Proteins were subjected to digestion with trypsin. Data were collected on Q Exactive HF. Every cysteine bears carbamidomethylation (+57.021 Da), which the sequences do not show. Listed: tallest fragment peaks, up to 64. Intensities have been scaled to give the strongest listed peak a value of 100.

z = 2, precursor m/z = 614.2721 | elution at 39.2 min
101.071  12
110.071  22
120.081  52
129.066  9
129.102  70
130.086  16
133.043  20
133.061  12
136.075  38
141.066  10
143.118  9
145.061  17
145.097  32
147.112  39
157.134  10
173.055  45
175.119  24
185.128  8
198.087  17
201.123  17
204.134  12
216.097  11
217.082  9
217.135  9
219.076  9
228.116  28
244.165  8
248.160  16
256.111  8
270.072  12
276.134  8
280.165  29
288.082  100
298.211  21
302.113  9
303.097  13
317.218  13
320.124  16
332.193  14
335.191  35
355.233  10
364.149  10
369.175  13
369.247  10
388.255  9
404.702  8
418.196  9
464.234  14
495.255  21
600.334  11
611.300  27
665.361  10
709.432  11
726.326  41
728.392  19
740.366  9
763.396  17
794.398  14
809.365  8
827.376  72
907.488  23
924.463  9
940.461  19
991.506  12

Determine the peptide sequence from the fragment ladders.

The 2+ precursor ion, m/z 614.2721, has neutral mass 1226.530 Da.

y ladder (C-terminus first), start = water + proton (19.018):
y1 147.112: +128.094 = K
y2 248.160: +101.048 = T
y3 335.191: +87.031 = S
y4 464.234: +129.043 = E
y5 611.300: +147.066 = F
y6 726.326: +115.026 = D
y7 827.376: +101.050 = T
y8 940.461: +113.085 = L/I
From the final y ion to the whole peptide (MH+): 287.08 = unidentified residues

b series (read from the N-terminus; start 1.007, a proton):
b2 173.055: +172.048 = a mass that would fit D + G
b3 288.082: +115.027 = D

The steps fix [gap 172.048]DLTDFESTK, where a mass stands for residues that they leave open. Each L may be isoleucine.

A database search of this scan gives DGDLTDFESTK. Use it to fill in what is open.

DG weighs 172.048, for the gap of 172.048.
Calculated mass 1226.530 Da; observed 1226.530 Da.

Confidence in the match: 99%
Annotation:
147.112,y1
248.160,y2
335.191,y3
464.234,y4
611.300,y5
726.326,y6
827.376,y7
940.461,y8
173.055,b2
288.082,b3
129.102,y1-H2O
130.086,y1-NH3
809.365,y7-H2O
270.072,b3-H2O
145.061,a2
217.082,TD internal
364.149,TDF internal
120.081,imm. F